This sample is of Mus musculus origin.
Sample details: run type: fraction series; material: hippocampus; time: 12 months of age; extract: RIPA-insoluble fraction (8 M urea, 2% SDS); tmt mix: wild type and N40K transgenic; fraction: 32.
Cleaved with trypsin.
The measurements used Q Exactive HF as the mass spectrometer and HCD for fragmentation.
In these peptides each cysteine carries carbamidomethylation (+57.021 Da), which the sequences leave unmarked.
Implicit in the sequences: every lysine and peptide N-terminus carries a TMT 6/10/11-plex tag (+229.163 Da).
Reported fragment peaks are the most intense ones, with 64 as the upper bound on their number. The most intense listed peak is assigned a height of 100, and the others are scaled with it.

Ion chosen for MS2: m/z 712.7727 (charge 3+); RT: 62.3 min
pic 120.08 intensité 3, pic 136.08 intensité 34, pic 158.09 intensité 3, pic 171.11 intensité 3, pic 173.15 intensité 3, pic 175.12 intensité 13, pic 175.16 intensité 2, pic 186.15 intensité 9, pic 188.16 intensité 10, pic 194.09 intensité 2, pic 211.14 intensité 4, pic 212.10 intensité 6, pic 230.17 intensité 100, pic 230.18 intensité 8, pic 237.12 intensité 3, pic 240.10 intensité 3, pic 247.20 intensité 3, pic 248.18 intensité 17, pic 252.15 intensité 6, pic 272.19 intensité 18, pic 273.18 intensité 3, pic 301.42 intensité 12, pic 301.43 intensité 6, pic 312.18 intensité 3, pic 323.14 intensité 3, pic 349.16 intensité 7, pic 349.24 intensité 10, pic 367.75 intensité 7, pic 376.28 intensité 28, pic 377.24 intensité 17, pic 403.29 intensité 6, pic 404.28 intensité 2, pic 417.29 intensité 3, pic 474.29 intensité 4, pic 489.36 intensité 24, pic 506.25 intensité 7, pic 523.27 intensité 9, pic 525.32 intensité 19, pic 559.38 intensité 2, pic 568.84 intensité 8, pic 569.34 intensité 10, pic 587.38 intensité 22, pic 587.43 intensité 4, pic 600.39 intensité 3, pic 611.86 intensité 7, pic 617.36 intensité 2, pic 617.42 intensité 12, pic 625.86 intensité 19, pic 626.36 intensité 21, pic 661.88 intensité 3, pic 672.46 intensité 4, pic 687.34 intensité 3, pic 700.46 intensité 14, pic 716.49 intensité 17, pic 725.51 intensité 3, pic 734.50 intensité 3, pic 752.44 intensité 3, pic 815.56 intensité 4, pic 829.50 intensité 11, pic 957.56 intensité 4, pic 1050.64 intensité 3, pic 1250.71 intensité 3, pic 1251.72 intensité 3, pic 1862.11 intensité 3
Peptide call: KFVTDSNAVVQLK
How sure: 99%
Molecular formula: C89[13C]12H169N20[15N]3O26; Precursor mass error: +1.9 ppm; Protein match: Cytoskeleton-associated protein 5 (Ckap5, A2AGT5); Species: Mus musculus; Measured neutral mass: 2135.296 Da
Marked peaks:
- y1 +K, 376.28
- y2 +L, 489.36
- y3 +Q, 617.42
- y4 +V, 716.49
- y5 +V, 815.56
- b1 +K, 587.43
- b2 +F, 734.50
- b2++, 367.75
- b3++ +V, 417.29
- b5++ +TD, 525.32
- b6++ +S, 568.84
- b7 +N, 1250.71
- b7++, 625.86
- y3-NH3, 600.39
- imm F, 120.08
- intact tag, 230.17
- b6++ M+1, 569.34
- b7++ M+1, 626.36
- b7 M+1, 1251.72